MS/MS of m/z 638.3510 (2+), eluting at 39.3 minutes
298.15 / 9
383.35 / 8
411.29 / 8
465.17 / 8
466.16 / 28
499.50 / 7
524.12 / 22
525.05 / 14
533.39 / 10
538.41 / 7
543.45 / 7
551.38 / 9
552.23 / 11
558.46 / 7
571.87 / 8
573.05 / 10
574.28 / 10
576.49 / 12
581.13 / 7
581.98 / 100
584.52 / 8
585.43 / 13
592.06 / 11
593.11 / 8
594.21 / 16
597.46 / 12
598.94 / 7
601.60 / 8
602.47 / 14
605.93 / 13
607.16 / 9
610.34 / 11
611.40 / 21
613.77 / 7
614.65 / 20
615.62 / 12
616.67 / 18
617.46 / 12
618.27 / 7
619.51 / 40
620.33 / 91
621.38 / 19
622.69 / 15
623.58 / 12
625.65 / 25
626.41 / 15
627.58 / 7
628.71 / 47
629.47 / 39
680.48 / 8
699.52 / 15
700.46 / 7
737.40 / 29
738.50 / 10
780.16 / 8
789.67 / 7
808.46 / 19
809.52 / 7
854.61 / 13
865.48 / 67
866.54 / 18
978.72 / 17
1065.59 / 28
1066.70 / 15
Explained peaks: b3 at 298.15; a4 at 383.35; b4 at 411.29; y5 at 533.39; y12(2+) at 581.98; y6 at 680.48; y7 at 737.40; y7 M+1 at 738.50; y8 at 808.46; y8 M+1 at 809.52; y9 at 865.48; y9 M+1 at 866.54; y11 at 1065.59; y11 M+1 at 1066.70
Ranking:
  LPSLGAGFSQ[+0.9840]GLK - very likely
Mods: deamidation on Q10
Elemental formula: C58H94N14O18
Intensity explained: 30%
Bonds covered: 8 of 12
Stretches of unproven order: S9-K13

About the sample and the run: This one is from Homo sapiens. Sample conditions: strain: HEK293T; material: cells; treatment: bait: MALAT1-targeting guide RNA; method: CARPID proximity labelling, LC-MS/MS. Enzymatic digestion was performed using trypsin. Fragment m/z values are accurate only to about 0.5.